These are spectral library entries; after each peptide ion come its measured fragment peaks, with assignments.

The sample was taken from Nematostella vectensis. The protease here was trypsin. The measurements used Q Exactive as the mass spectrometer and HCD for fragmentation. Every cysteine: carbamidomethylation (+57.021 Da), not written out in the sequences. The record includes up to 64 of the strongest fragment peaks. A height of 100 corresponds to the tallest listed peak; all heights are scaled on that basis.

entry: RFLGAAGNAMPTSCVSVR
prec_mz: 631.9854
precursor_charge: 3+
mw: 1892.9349
mz_values: [136.08, 147.11, 171.11, 172.07, 173.13, 175.12, 183.11, 183.15, 199.11, 200.14, 201.12, 227.10, 228.13, 233.16, 243.11, 250.12, 253.13, 268.13, 308.68, 314.14, 337.19, 357.25, 361.22, 371.70, 394.21, 417.73, 429.73, 453.23, 460.29, 493.29, 518.75, 523.79, 530.81, 545.32, 616.36, 620.32, 673.38, 707.35, 709.35, 734.42, 759.46, 787.42, 789.42, 808.40, 818.38, 827.44, 830.46, 832.46, 833.45, 834.46, 858.46, 861.43, 887.44, 905.45, 915.43, 947.50, 948.50, 961.50, 985.57, 989.50, 1036.49, 1043.57, 1060.58, 1061.59]
intensity_values: [3, 1, 5, 6, 11, 6, 1, 1, 6, 1, 9, 1, 2, 1, 5, 5, 2, 2, 4, 1, 4, 2, 4, 4, 7, 3, 36, 24, 3, 3, 2, 5, 3, 8, 10, 6, 9, 15, 1, 2, 3, 24, 3, 11, 3, 1, 18, 3, 6, 7, 47, 1, 7, 100, 1, 3, 3, 10, 5, 16, 4, 1, 3, 6]
annotation: [null, null, "int LG", "int GN", null, "y1", null, null, "int PT", null, null, null, null, null, "int AGN", null, null, null, "b6++", "int AAGN", "b7++", null, "y3", null, "b8++", null, "b9++", "y8++", "y4", null, "y9++", null, null, "b5", "b6", "y5", "b7", "y6", null, null, null, "b8", null, "y7", null, null, "a9", null, null, null, "b9", null, "y8-H2O", "y8", null, null, null, "a10", null, "b10", "y9", null, null, null]
Probability: 0.99